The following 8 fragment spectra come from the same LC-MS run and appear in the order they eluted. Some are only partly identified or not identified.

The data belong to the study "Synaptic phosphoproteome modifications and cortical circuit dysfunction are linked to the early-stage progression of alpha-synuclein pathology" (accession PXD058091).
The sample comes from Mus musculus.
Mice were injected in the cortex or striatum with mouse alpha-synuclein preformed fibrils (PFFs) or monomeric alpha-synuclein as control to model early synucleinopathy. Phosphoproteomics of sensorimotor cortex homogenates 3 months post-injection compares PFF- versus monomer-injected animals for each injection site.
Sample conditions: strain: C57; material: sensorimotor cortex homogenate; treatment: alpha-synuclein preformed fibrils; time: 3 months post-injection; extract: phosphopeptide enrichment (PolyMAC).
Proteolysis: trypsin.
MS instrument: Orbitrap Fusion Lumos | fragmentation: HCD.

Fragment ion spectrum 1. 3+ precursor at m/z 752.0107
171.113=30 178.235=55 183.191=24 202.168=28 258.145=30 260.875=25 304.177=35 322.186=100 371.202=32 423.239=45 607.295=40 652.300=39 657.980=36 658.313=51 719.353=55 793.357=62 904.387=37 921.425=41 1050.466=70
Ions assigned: 607.295 is y6; 793.357 is y8; 921.425 is y9; 1050.466 is y10; 322.186 is b3; 423.239 is b4; 258.145 is y2-NH3; 904.387 is y9-NH3; 304.177 is b3-H2O; 652.300 is b6-H3PO4; 719.353 is precursor-H3PO4³⁺
Leading candidate: ALHTC(cam)S(ph)PTKKEQGEASSSQK (0.70) / ALHTC(cam)SPT(ph)KKEQGEASSSQK (0.20)
Species: Mus musculus

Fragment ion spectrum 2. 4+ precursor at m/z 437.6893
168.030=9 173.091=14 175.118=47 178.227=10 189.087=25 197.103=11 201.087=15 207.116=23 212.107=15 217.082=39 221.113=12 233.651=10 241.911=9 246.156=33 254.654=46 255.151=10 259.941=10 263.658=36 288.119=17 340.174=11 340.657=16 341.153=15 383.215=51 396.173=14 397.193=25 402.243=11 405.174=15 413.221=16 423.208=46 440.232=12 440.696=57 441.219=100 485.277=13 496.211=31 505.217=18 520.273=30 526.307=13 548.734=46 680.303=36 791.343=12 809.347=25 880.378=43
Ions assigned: 175.118 is y1; 246.156 is y2; 383.215 is y3; 520.273 is y4; 680.303 is y5; 340.657 is y5²⁺; 809.347 is y6; 405.174 is y6²⁺; 880.378 is y7; 440.696 is y7²⁺; 505.217 is y8²⁺; 548.734 is y9²⁺; 791.343 is y6-H2O; 396.173 is y6-H2O²⁺; 496.211 is y8-H2O²⁺; 197.103 is b2-NH3; 340.174 is b4-H3PO4; 441.219 is b5-H3PO4; 221.113 is b5-H3PO4²⁺; 173.091 is int(EA-CO); 189.087 is int(SE-CO); 201.087 is int(EA); 217.082 is int(SE); 288.119 is int(SEA)
Leading candidate: GRGS(ph)TISEAEC(cam)HHAR (0.85) / GRGST(ph)ISEAEC(cam)HHAR (0.15)
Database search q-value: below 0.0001
Species: Mus musculus

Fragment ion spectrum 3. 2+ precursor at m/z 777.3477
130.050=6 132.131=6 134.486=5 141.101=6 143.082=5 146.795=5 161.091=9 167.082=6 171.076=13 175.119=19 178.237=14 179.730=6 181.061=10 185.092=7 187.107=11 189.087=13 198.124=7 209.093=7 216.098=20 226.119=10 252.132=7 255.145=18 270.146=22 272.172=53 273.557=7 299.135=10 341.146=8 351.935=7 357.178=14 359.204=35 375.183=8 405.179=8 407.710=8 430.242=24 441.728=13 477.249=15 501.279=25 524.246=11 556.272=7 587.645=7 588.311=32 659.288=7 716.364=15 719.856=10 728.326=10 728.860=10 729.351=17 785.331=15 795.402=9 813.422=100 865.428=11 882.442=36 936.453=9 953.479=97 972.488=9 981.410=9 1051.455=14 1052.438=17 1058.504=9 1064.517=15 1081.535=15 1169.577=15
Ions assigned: 175.119 is y1; 272.172 is y2; 359.204 is y3; 430.242 is y4; 501.279 is y5; 588.311 is y6; 716.364 is y7; 813.422 is y8; 1051.455 is y10; 187.107 is b2; 375.183 is b4; 255.145 is y2-NH3; 795.402 is y8-H2O; 882.442 is y9-H3PO4; 441.728 is y9-H3PO4²⁺; 953.479 is y10-H3PO4; 477.249 is y10-H3PO4²⁺; 1081.535 is y11-H3PO4; 270.146 is b3-H2O; 357.178 is b4-H2O; 556.272 is b6-H2O; 143.082 is int(AA); 161.091 is int(ST-CO); 167.082 is int(SP-H2O); 171.076 is int(ST-H2O); 185.092 is int(SP); 189.087 is int(ST); 198.124 is int(PQ-CO); 216.098 is int(SQ); 226.119 is int(PQ)
Leading candidate: VSTSQAS(ph)PQSAASPR (0.90)
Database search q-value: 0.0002
Species: Mus musculus

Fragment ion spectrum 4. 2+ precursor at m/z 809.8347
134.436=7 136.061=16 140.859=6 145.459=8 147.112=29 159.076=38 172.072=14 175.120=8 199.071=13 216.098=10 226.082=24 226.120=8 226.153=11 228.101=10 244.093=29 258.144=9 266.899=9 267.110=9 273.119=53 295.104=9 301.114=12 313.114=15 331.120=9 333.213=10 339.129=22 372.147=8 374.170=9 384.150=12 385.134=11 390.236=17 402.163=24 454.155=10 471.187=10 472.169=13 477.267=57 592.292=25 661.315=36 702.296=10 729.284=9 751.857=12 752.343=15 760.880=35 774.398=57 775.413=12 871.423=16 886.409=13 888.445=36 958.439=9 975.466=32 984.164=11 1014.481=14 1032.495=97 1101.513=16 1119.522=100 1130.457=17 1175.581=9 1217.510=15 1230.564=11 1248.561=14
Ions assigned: 147.112 is y1; 333.213 is y3; 390.236 is y4; 477.267 is y5; 592.292 is y6; 1130.457 is y11; 1217.510 is y12; 159.076 is b2; 273.119 is b3; 402.163 is b4; 661.315 is y7-H3PO4; 774.398 is y8-H3PO4; 888.445 is y9-H3PO4; 975.466 is y10-H3PO4; 1032.495 is y11-H3PO4; 1119.522 is y12-H3PO4; 1248.561 is y13-H3PO4; 384.150 is b4-H2O; 385.134 is b4-NH3; 471.187 is b5-H2O; 472.169 is b5-NH3; 729.284 is b8-H2O; 374.170 is a4; 172.072 is int(GN); 216.098 is int(NE-CO); 226.082 is int(NE-H2O); 244.093 is int(NE); 301.114 is int(GNE)
Leading candidate: TGNESGSNLS(ph)DSGSVK (0.99)

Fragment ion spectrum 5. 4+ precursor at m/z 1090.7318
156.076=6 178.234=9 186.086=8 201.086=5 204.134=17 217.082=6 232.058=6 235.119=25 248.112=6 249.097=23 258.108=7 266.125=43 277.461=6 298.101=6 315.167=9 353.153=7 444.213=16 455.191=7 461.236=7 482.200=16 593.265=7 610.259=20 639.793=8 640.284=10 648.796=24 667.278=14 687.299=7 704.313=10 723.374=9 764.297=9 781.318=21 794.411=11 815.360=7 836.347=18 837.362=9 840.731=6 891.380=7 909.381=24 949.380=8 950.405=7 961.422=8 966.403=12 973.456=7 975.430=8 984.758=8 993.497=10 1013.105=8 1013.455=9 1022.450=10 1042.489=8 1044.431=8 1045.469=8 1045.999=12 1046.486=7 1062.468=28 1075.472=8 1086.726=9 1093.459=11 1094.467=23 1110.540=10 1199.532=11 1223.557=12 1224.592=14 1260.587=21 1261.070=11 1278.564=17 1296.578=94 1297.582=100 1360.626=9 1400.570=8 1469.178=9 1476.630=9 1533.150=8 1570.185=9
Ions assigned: 204.134 is y2; 461.236 is y4; 704.313 is y6; 961.422 is y8; 1062.468 is y9; 1199.532 is y10; 1296.578 is y11; 648.796 is y11²⁺; 266.125 is b2; 353.153 is b3; 482.200 is b4; 610.259 is b5; 667.278 is b6; 781.318 is b7; 909.381 is b8; 455.191 is b8²⁺; 966.403 is b9; 1094.467 is b10; 315.167 is y3-H2O; 444.213 is y4-NH3; 687.299 is y6-NH3; 815.360 is y7-NH3; 1278.564 is y11-H2O; 639.793 is y11-H2O²⁺; 640.284 is y11-NH3²⁺; 248.112 is b2-H2O; 249.097 is b2-NH3; 764.297 is b7-NH3; 891.380 is b8-H2O; 949.380 is b9-NH3; 186.086 is int(QG); 201.086 is int(EA); 217.082 is int(SE); 235.119 is int(PH); 258.108 is int(EQ); 593.265 is int(PHTEQ); 1297.582 is y11 M+1
Leading candidate: HQSEQGNQGQESDSEAEGEDKAAGSKEHIPHTEQQDQEGK (0.90)
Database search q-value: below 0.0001
Species: Mus musculus

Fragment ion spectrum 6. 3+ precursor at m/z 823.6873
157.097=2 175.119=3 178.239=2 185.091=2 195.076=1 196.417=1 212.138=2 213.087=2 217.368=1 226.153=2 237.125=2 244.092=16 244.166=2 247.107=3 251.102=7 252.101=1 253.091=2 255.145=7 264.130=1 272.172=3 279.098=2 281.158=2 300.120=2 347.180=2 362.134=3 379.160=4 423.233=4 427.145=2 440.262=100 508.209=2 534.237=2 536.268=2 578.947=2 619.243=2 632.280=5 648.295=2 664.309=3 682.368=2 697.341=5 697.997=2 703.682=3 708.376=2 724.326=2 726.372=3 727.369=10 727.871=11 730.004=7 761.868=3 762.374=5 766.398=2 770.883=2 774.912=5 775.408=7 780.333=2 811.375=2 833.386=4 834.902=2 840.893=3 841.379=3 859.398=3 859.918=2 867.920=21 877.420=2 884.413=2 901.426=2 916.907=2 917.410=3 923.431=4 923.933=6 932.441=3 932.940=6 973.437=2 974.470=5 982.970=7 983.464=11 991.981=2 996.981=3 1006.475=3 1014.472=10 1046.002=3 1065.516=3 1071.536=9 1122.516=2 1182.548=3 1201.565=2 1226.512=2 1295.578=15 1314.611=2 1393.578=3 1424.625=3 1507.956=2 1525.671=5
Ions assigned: 175.119 is y1; 272.172 is y2; 440.262 is y4; 877.420 is y9; 974.470 is y10; 1071.536 is y11; 536.268 is y11²⁺; 727.369 is y14²⁺; 916.907 is y17²⁺; 244.092 is b3; 508.209 is b5; 255.145 is y2-NH3; 423.233 is y4-NH3; 867.920 is y17-H3PO4²⁺; 932.441 is y18-H3PO4²⁺; 982.970 is y19-H3PO4²⁺; 619.243 is b6-H2O; 185.091 is int(PD-CO); 213.087 is int(PD); 251.102 is int(DY-CO); 253.091 is int(HD); 279.098 is int(DY); 727.871 is y14²⁺ M+1; 917.410 is y17²⁺ M+1; 932.940 is y18-H3PO4²⁺ M+1; 983.464 is y19-H3PO4²⁺ M+1
Leading candidate: GADYTEPDS(ph)PREPPGGAHDPAPR (0.99)
Species: Mus musculus

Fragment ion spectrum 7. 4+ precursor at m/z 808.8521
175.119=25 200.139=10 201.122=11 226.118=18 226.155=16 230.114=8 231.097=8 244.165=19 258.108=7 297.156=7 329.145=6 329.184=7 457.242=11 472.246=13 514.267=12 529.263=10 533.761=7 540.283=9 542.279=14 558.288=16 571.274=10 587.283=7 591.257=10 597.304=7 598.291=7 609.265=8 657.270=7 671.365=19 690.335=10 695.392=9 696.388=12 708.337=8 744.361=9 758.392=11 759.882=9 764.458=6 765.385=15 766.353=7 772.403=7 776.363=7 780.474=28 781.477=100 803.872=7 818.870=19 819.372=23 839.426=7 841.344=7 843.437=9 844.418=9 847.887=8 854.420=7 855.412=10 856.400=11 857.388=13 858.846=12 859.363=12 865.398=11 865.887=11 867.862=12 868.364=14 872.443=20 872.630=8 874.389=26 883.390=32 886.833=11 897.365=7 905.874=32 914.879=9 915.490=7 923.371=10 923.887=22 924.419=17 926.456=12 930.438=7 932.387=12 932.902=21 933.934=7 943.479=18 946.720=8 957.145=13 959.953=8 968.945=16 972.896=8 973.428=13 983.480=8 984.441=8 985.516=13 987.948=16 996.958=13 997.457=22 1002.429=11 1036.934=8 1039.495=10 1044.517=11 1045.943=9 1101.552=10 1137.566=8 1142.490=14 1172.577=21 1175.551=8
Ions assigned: 175.119 is y1; 200.139 is b2; 329.184 is b3; 457.242 is b5; 558.288 is b6; 671.365 is b7; 758.392 is b8; 872.443 is b9; 943.479 is b10; 472.246 is b10²⁺; 1044.517 is b11; 1101.552 is b12; 1172.577 is b13; 744.361 is b16²⁺; 609.265 is y5-H3PO4; 708.337 is y6-H3PO4; 867.862 is y16-H3PO4²⁺; 932.387 is y17-H3PO4²⁺; 1045.943 is y20-H3PO4²⁺; 540.283 is b6-H2O; 854.420 is b9-H2O; 855.412 is b9-NH3; 926.456 is b10-NH3; 542.279 is b12-H2O²⁺; 915.490 is a10; 230.114 is int(GAT); 258.108 is int(AEG); 329.145 is int(AEGA); 868.364 is y16-H3PO4²⁺ M+1
Leading candidate: KAEGATLSNATGAVESTSQAGDRGS(ph)VS(ph)SYDR (0.15) / KAEGATLSNATGAVESTSQAGDRGS(ph)VSS(ph)YDR (0.15) / KAEGATLSNATGAVESTS(ph)QAGDRGSVS(ph)SYDR (0.10) / KAEGATLSNATGAVES(ph)TSQAGDRGSVS(ph)SYDR (0.10) / other (0.50)

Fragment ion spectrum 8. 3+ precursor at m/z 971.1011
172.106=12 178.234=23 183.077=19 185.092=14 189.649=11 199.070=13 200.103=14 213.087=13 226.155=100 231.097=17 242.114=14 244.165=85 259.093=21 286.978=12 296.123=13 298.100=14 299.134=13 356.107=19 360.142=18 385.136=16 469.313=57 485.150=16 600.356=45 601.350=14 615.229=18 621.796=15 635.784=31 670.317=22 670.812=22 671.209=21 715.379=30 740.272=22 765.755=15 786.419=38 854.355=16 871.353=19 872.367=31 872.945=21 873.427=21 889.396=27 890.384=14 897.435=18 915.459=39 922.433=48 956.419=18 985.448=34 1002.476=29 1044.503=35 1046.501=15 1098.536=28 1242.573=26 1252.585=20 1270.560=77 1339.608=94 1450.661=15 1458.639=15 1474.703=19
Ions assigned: 244.165 is y2; 469.313 is y4; 600.356 is y5; 715.379 is y6; 786.419 is y7; 915.459 is y8; 1044.503 is y9; 200.103 is b2; 889.396 is b8; 1002.476 is b9; 1474.703 is b13; 226.155 is y2-H2O; 1242.573 is y11-H3PO4; 1339.608 is y12-H3PO4; 670.317 is y12-H3PO4²⁺; 183.077 is b2-NH3; 298.100 is b3-NH3; 385.136 is b4-NH3; 615.229 is b6-NH3; 872.367 is b8-NH3; 985.448 is b9-NH3; 1098.536 is b10-NH3; 172.106 is a2; 213.087 is int(ET-H2O); 231.097 is int(ET); 259.093 is int(EE); 360.142 is int(TEE)
Leading candidate: QADSETKEIITEEPS(ph)EEEADMPKPK (0.99)
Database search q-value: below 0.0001
Species: Mus musculus